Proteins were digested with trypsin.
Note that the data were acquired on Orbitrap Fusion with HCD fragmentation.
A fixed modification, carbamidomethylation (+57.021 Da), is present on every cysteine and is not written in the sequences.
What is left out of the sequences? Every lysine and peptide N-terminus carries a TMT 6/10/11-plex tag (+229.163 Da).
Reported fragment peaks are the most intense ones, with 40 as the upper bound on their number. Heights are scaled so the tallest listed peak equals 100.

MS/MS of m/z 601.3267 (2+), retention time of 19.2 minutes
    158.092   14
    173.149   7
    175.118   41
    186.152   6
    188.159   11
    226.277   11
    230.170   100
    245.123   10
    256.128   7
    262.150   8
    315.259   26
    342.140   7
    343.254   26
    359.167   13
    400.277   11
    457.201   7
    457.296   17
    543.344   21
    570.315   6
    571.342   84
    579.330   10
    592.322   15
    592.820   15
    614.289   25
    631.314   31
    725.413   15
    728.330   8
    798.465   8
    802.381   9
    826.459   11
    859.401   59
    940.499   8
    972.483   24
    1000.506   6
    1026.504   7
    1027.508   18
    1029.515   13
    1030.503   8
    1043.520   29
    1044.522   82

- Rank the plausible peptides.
  LGGNPGTNSR
Probability correct: 99%
Competing matches: none

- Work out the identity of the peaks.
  {"y1-17": 158.092, "y1": 175.118, "tag ion": 230.170, "y2-17": 245.123, "int PGT": 256.128, "y2": 262.150, "a1": 315.259, "b1": 343.254, "y3-17": 359.167, "b2": 400.277, "int PGTNS": 457.201, "b3": 457.296, "a4": 543.344, "b4": 571.342, "p-18^2+": 592.322, "p-18^2+ isotope": 592.820, "y6-17": 614.289, "y6": 631.314, "b6": 725.413, "y7-17": 728.330, "a7": 798.465, "y8": 802.381, "b7": 826.459, "y9": 859.401, "b8": 940.499}